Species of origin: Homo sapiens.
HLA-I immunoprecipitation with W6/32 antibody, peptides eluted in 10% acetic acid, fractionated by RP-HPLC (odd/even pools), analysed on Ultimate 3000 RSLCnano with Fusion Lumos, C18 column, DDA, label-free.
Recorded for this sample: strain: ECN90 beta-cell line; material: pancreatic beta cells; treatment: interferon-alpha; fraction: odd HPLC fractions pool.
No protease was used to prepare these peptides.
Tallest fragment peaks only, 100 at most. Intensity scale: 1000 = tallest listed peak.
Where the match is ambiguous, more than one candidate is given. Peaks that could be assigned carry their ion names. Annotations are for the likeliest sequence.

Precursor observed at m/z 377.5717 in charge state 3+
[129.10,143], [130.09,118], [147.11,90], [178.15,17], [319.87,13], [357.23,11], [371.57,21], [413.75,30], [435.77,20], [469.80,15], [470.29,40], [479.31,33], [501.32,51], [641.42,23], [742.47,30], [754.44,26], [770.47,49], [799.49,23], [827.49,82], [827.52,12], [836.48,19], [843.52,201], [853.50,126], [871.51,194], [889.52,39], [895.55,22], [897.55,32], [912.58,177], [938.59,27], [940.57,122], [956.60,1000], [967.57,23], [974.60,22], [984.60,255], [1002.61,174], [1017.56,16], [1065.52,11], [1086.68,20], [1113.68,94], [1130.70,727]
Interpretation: no confident match
Precursor neutral mass: 1129.693 Da